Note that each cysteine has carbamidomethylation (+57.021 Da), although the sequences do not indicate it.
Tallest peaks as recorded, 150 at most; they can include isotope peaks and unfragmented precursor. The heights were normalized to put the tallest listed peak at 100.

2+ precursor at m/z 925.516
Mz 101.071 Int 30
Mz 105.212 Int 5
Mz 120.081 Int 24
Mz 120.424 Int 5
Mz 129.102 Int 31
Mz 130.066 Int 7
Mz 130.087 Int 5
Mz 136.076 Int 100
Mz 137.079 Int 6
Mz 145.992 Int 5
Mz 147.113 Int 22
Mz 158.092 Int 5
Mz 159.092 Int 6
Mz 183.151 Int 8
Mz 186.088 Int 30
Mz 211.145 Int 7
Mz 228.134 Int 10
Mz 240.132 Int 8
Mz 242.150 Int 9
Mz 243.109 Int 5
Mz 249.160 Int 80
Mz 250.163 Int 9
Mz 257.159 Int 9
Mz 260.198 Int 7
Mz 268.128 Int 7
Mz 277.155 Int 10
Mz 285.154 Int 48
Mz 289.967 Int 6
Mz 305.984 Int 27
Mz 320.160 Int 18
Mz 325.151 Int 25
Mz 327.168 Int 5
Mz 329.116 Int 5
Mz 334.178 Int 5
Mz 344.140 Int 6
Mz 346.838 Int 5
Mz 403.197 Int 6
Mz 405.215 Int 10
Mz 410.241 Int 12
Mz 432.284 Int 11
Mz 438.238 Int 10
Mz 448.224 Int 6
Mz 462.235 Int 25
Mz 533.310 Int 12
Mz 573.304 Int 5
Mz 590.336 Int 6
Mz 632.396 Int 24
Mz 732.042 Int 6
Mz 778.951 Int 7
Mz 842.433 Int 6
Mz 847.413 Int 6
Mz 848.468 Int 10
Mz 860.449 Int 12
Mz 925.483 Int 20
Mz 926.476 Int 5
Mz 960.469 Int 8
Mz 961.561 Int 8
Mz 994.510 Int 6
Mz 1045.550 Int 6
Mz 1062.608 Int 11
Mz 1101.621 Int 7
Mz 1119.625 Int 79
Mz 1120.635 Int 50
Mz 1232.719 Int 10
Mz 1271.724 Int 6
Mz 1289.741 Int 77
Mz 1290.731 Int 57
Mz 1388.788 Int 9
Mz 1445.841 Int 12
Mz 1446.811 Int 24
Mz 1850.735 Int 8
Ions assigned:
147.113  y1+ +K
260.198  y2+ +I
432.284  y4+ +TA
632.396  y6+ +SL
848.468  y8+ +TD
961.561  y9+ +I
1062.608  y10+ +T
1119.625  y11+ +G
1232.719  y12+ +I
1289.741  y13+ +G
1388.788  y14+ +V
1445.841  y15+ +G
277.155  b2+ +YI
405.215  b3+ +Q
462.235  b4+ +G
129.102  y1-H2O+
130.087  y1-NH3+
1101.621  y11-H2O+
1271.724  y13-H2O+
249.160  a2+
158.092  internal-QG-CO
186.088  internal-QG
228.134  internal-GIG
242.150  internal-IQ
285.154  internal-QGV
101.071  imm Q
136.076  imm Y
137.079  imm Y iso1
250.163  a2+ iso1
1120.635  y11+ iso1
What it could be:
* YIQGVGIGTITDSLTAIK 99%
Modified residues: none
Theoretical neutral mass: 1849.0197 Da
Share of listed intensity explained: 64%
Measured neutral mass: 1849.017 Da

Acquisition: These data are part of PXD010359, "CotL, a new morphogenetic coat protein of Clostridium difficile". Species of origin: Clostridioides difficile 630. Experimental condition: strain: 630; material: spores; extract: total spore proteins, urea 8 M. The protease used was trypsin. Setup: Q Exactive HF, HCD.